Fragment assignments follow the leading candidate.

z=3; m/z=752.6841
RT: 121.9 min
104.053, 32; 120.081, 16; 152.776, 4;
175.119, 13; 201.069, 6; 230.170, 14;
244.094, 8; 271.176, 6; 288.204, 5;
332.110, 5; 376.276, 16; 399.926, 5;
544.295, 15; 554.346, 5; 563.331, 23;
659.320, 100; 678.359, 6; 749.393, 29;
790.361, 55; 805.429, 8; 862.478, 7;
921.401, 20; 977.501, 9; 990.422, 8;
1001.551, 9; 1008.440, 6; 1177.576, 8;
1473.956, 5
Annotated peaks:
mz,ion
659.320,b4
790.361,b5
104.053,imm M
749.393,y6
563.331,y4
921.401,b6
120.081,imm F
544.295,b3
230.170,cleaved tag
175.119,y1
977.501,y8
244.094,int(DQ)
990.422,b7-18
1177.576,y10
862.478,y7
271.176,y2-17
1008.440,b7
678.359,y5
288.204,y2
Top hit: [TMT6plex]-GQEDMMSAAEDLADQFLR
Posterior probability: 0.99
Modifications: a TMT 6/10/11-plex tag on the N-terminus
Elemental formula: C91[13C]4H151N24[15N]O34S2
Theoretical neutral mass: 2255.0401 Da
Error: -4.3 ppm
Cleavages seen: 13 of 17
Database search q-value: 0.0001
Protein match: Surfeit locus protein 4 (surf4, Q7SZQ7)
Position in protein: 2-19
Order not fixed by the main ion series: G1-E3, A9-E10, Q15-F16

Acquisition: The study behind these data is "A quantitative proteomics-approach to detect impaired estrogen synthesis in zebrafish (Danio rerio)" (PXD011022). The sample derives from Danio rerio. Recorded for this sample: material: liver; time: 21 days exposure. Digest: trypsin. Analysis was carried out on Q Exactive.